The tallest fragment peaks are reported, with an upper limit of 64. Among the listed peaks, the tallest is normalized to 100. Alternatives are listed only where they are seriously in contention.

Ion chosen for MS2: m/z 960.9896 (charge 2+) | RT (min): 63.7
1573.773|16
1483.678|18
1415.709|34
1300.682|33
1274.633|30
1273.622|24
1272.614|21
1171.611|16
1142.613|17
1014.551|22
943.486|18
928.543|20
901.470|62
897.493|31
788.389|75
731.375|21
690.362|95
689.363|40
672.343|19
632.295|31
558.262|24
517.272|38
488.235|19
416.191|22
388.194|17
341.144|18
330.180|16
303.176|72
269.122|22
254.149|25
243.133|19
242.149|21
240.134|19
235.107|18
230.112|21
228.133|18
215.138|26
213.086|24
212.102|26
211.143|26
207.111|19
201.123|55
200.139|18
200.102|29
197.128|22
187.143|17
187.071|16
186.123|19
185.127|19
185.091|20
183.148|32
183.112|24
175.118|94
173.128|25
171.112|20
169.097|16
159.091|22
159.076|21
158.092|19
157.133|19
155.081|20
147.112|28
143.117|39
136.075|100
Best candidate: VTFSADGTQLLGVDVDGAR, 0.99
Modifications: none | Monoisotopic mass: 1919.9589 Da | Error: +3.0 ppm | Bond coverage: 12 of 18 | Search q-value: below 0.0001 | Neutral mass: 1919.965 Da
Peak labels: 158.09 [y1-NH3], 173.13 [a2], 175.12 [y1], 183.11 [b2-H2O], 201.12 [b2], 303.18 [y3], 330.18 [b3-H2O], 517.27 [y5], 632.30 [y6], 788.39 [y8], 901.47 [y9], 1014.55 [y10], 1142.61 [y11], 1300.68 [y13], 1415.71 [y14], 1573.77 [y16]

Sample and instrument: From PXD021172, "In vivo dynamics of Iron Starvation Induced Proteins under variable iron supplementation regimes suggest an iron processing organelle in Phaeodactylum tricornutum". Organism of origin: Phaeodactylum tricornutum. The sample: material: cells. The protease used was trypsin. For these measurements the instrument was Q Exactive Plus.